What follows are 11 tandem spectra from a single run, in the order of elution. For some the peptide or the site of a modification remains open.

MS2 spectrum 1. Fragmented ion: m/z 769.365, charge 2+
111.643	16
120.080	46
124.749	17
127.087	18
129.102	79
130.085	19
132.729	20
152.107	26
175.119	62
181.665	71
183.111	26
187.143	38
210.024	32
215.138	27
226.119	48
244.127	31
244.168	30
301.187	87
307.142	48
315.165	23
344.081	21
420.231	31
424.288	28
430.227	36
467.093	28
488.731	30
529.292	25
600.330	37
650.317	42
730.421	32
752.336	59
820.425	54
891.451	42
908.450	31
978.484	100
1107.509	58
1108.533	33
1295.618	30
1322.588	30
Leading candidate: LTDDNSAAVTEIC(cam)K as its M+1 isotope
ID confidence: firm
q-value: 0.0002
Neutral mass: 1536.715 Da (M+1 peak)
Labelled peaks: 129.102 y1-H2O; 130.085 y1-NH3; 187.143 a2; 215.138 b2; 307.142 y2; 420.231 y3; 650.317 y5; 820.425 y7; 891.451 y8; 978.484 y9; 1322.588 y12

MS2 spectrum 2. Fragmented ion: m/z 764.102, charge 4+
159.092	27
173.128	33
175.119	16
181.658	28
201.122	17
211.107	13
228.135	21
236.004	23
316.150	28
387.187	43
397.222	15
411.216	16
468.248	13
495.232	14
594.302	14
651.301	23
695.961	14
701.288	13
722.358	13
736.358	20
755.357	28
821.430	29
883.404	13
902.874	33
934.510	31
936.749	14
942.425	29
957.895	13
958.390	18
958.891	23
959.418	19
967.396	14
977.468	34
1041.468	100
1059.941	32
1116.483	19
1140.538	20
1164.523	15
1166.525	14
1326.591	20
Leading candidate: VQATGHQVIWQC(cam)DPMHGNTHESSTGFK as its M+1 isotope
ID confidence: good
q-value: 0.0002
Neutral mass: 3052.379 Da (M+1 peak)
Labelled peaks: 159.092 immonium W; 211.107 b2-NH3; 228.135 b2; 411.216 b8²⁺; 594.302 b6; 651.301 y12²⁺; 722.358 b7; 755.357 y7; 821.430 b8; 902.874 y16²⁺; 934.510 b9; 942.425 y25³⁺; 957.895 y17-H2O²⁺; 958.390 y17-NH3²⁺; 958.891 y17-NH3²⁺ isotope; 1059.941 y18²⁺; 1116.483 y19²⁺; 1164.523 y11

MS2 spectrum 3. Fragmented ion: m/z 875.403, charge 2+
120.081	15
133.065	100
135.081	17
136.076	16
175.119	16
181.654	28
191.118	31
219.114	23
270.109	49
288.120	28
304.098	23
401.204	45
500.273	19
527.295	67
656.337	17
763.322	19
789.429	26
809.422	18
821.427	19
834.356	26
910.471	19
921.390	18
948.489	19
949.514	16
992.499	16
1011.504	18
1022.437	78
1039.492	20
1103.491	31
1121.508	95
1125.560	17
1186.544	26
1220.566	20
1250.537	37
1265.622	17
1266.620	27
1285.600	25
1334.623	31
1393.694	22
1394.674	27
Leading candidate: AFASSC(cam)NTTFAELSSR as its M+1 isotope
ID confidence: good
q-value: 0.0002
Neutral mass: 1748.791 Da (M+1 peak)
Labelled peaks: 120.081 immonium F; 175.119 y1; 191.118 a2; 219.114 b2; 809.422 y7; 910.471 y8; 1011.504 y9; 1125.560 y10; 1285.600 y11
Further peaks fit a co-eluting peptide: DTALVFGQM(ox)DEPPGTR, charge 2, m/z 875.41; its peaks: 288.120 b3; 401.204 b4; 500.273 b5; 527.295 y5; 656.337 y6; 1103.491 y10

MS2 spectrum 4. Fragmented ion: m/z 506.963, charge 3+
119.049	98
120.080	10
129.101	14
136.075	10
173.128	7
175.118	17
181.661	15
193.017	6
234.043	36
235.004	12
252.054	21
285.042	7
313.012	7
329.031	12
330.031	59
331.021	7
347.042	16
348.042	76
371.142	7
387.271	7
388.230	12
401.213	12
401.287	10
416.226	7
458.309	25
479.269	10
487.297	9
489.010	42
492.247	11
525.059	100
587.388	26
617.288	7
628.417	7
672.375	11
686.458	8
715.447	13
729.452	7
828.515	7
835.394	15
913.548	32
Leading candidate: ISEKFPTSGIAVLR as its M+1 isotope
ID confidence: good
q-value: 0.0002
Neutral mass: 1517.867 Da (M+1 peak)
Labelled peaks: 120.080 immonium F; 173.128 a2; 175.118 y1; 387.271 y3; 458.309 y4; 628.417 y6; 672.375 b13²⁺; 715.447 y7; 913.548 y9

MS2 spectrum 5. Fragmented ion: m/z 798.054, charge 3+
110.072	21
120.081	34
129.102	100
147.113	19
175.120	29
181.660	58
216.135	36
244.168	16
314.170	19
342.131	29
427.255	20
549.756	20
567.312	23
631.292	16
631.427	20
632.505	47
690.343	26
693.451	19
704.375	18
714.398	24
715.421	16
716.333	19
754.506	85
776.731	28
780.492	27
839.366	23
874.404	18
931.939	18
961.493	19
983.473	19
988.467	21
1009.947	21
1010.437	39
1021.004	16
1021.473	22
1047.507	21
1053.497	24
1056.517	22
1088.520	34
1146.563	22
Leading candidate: SKAEIDTTDHFADVM(ox)PEDLIK as its M+1 isotope
ID confidence: firm
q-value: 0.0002
Neutral mass: 2391.140 Da (M+1 peak)
Labelled peaks: 110.072 immonium H; 120.081 immonium F; 129.102 y1-H2O; 147.113 y1; 216.135 b2; 314.170 AEI internal; 342.131 PED internal; 549.756 b10²⁺; 714.398 y6; 716.333 b13²⁺; 839.366 b15²⁺; 874.404 y15²⁺; 931.939 y16²⁺; 988.467 y17²⁺; 1009.947 b18²⁺; 1088.520 y19²⁺; 1146.563 y10

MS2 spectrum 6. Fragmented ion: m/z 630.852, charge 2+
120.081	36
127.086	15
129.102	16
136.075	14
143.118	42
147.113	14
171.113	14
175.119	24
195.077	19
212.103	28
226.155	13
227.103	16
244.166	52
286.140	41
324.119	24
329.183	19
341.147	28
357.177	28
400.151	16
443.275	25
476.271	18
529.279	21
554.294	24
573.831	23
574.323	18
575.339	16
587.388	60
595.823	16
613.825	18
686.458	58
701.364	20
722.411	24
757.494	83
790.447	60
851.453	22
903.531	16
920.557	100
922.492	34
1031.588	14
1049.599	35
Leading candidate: GLDALGFAGTIPK as its M+1 isotope
ID confidence: good
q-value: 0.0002
Neutral mass: 1259.689 Da (M+1 peak)
Labelled peaks: 120.081 immonium F; 129.102 y1-H2O; 143.118 a2; 147.113 y1; 171.113 b2; 226.155 y2-H2O; 244.166 y2; 286.140 b3; 329.183 a4; 357.177 b4; 790.447 y8; 903.531 y9

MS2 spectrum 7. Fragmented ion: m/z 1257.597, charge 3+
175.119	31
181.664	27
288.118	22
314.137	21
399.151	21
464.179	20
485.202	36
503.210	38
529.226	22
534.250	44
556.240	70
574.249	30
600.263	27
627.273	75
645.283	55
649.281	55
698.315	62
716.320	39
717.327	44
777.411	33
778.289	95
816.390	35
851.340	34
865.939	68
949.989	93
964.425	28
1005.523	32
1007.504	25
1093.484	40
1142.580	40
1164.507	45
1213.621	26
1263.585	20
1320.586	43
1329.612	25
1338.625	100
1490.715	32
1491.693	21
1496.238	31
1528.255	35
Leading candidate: TGESGAAAAPSITLNDEHTM(ox)PVLGLGVAELSDDETER as its M+1 isotope
ID confidence: good
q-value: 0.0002
Neutral mass: 3769.769 Da (M+1 peak)
Labelled peaks: 175.119 y1; 288.118 b3; 485.202 b6-H2O; 503.210 b6; 534.250 y4; 556.240 b7-H2O; 574.249 b7; 627.273 b8-H2O; 645.283 b8; 649.281 y5; 698.315 b9-H2O; 716.320 b9; 717.327 b9 isotope; 851.340 y7; 964.425 y8; 1093.484 y9; 1164.507 y10; 1263.585 y11; 1320.586 y12; 1490.715 y14

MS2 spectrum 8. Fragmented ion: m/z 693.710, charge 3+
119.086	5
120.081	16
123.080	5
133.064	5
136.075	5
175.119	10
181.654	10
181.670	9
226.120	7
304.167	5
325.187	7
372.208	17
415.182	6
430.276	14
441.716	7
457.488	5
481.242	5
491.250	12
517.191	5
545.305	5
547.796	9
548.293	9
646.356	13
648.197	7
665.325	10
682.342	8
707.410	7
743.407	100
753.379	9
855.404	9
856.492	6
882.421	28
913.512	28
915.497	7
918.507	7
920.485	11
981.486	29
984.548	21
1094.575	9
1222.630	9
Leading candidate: APTTDPVAEVLAGLPTDAAIR as its M+1 isotope
ID confidence: firm
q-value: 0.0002
Neutral mass: 2078.108 Da (M+1 peak)
Labelled peaks: 175.119 y1; 372.208 y7²⁺; 415.182 PTTD internal; 430.276 y4; 545.305 y5; 646.356 y6; 682.342 b7; 743.407 y7; 753.379 b8; 856.492 y8; 882.421 b9; 913.512 y9; 981.486 b10; 984.548 y10; 1094.575 b11; 1222.630 b13

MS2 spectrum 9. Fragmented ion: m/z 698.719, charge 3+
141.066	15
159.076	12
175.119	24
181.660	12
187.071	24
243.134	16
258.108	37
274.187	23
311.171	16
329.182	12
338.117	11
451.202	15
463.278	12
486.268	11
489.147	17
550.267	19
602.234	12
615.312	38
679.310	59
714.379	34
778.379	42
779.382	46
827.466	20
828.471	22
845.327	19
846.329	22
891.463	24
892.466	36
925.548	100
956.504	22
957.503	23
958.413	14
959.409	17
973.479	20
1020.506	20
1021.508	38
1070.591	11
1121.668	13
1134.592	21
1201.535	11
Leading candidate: M(ox)W(kyn)LPPLTNPVPLNELIAR
ID confidence: tentative
Neutral mass: 2093.135 Da
Labelled peaks: 175.119 y1; 311.171 NPV internal; 329.182 LTN internal; 338.117 b2; 451.202 b3; 463.278 y8²⁺; 925.548 y8; 973.479 b8; 1121.668 y10

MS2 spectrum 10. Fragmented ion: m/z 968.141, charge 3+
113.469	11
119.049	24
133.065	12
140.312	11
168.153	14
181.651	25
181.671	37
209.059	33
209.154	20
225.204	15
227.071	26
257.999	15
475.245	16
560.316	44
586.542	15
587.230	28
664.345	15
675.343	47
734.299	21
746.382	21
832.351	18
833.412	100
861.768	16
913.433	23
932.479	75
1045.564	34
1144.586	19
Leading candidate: DNDELVGAVLC(cam)SAGDDLLLVSAN(deam)GQSIR
ID confidence: good
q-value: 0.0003
Neutral mass: 2901.401 Da
Labelled peaks: 560.316 y5; 587.230 b5; 675.343 y6; 746.382 y7; 833.412 y8; 913.433 b9; 932.479 y9; 1045.564 y10

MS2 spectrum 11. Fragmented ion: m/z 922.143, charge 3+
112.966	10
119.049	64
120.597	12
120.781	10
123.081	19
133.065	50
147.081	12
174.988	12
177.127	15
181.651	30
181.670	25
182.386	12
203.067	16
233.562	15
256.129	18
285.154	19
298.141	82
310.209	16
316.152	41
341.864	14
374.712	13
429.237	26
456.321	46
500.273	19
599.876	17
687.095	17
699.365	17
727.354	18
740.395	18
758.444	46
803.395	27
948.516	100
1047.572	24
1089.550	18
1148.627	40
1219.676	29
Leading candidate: DSLLAAGALC(cam)ETLETATVW(kyn)SNTPVLK
ID confidence: tentative
Neutral mass: 2763.407 Da
Labelled peaks: 203.067 b2; 298.141 b3-H2O; 316.152 b3; 429.237 b4; 456.321 y4; 500.273 b5; 699.365 b8; 758.444 y7; 948.516 y8; 1148.627 y10; 1219.676 y11

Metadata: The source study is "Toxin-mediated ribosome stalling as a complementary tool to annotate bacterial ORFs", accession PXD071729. This one is from Mycobacterium tuberculosis H37Rv. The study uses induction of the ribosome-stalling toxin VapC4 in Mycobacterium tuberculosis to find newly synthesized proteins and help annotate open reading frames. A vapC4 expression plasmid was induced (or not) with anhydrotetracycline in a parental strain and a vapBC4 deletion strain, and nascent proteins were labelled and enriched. Proteolysis was carried out with trypsin. Measured on Orbitrap Eclipse.